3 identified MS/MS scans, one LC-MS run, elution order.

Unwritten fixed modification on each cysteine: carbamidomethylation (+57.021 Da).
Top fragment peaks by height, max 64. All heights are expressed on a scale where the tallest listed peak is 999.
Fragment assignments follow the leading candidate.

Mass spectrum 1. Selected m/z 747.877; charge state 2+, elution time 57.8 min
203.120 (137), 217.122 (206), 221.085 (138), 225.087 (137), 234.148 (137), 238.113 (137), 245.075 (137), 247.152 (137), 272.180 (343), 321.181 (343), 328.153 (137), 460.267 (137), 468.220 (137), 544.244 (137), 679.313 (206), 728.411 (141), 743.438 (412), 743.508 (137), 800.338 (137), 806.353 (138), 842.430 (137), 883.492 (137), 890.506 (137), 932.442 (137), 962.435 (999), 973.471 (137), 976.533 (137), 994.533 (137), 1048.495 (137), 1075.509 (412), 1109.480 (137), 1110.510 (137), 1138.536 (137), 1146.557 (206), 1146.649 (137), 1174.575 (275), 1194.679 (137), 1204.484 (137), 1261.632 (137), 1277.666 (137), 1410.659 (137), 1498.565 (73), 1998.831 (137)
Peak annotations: y2 234.15, y3 321.18, y10 1138.54, b8 962.44, b9 1075.51, b10 1174.58, b11 1261.63, y2-NH3 217.12
Putative peptide: SLRTEMEDLVSSK
Confidence: probable
Calculated mass: 1493.7396 Da | Intensity explained: 33% | Bond coverage: 5 of 12

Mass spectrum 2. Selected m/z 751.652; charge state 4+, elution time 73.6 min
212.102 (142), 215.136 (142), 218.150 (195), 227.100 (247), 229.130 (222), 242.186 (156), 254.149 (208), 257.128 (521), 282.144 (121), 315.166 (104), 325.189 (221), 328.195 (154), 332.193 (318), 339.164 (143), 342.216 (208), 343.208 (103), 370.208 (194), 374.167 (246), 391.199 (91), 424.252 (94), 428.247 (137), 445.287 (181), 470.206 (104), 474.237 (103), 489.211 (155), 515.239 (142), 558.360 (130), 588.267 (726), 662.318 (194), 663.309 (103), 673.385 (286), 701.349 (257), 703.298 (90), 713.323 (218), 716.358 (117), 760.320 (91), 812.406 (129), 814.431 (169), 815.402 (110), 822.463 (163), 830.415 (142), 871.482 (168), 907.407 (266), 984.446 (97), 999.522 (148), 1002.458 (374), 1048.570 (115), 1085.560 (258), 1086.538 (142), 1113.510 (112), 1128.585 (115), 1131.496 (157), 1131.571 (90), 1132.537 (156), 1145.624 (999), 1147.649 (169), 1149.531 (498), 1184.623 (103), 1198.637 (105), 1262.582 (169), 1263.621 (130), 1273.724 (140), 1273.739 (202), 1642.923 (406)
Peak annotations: y2 218.15, y3 332.19, y5 558.36, y6 673.39, y9 1048.57, y10 1145.62, y11 1273.72, y16 1642.92, y17(2+) 871.48, b8 830.42, b10 1002.46, b11 1149.53, y3-NH3 315.17, y4-NH3 428.25, y6-H2O(2+) 328.20, y10-NH3 1128.59, b3-H2O 282.14, b4-H2O 339.16, b5-H2O 470.21, b7-H2O 713.32, b8-H2O 812.41, b10-H2O 984.45, b11-H2O 1131.50, b14-NH3(2+) 701.35, a2 215.14, LK internal 242.19, MKDV internal 474.24, PEFVD internal 588.27
Putative peptide: ELGGMKDVDGFLVGGAALKPEFVDIINAK
Confidence: probable
Calculated mass: 3002.5787 Da | Intensity explained: 52% | Bond coverage: 12 of 28

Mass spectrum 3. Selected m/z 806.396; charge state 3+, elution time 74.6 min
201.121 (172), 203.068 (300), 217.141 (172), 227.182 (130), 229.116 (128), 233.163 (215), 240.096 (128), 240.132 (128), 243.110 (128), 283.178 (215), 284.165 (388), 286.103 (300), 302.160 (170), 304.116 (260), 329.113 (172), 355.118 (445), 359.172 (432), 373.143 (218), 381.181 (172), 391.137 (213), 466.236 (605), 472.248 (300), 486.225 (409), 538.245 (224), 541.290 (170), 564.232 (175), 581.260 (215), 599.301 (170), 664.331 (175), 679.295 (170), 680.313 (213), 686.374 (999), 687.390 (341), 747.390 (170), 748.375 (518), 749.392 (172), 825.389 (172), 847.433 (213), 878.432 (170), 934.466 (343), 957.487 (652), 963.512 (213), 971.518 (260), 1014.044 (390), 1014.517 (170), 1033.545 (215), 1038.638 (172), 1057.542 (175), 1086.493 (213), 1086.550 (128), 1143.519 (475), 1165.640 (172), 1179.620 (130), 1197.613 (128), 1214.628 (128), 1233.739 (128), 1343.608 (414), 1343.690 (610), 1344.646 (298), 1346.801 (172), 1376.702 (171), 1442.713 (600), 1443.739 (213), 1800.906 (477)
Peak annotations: y4 466.24, y5 581.26, y9 1086.49, y10 1143.52, y13 1442.71, y17 1800.91, y18(2+) 957.49, y19(2+) 1014.04, y20(2+) 1057.54, b2 203.07, b3 304.12, y5-NH3 564.23, y7-H2O 825.39, b3-H2O 286.10, b4-H2O 373.14, b5-H2O 486.23, b6-H2O 599.30, LGGM internal 359.17
Putative peptide: SDTSILGGMIVSIGDKYVDMSTK
Confidence: probable
Calculated mass: 2416.1866 Da | Intensity explained: 36% | Bond coverage: 10 of 22

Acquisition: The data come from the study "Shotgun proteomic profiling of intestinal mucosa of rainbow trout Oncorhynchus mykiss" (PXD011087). Sampled organism(s): Oncorhynchus mykiss. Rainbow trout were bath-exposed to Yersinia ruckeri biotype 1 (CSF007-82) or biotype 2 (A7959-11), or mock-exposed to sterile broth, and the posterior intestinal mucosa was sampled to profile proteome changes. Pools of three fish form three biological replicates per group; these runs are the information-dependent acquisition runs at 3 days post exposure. Sample conditions: material: posterior intestinal mucosa; treatment: Yersinia ruckeri biotype 1 (CSF007-82) bath exposure; time: 3 days post exposure; extract: FASP tryptic digest. Enzyme used for proteolysis: trypsin. What were the spectra measured on? TripleTOF 5600.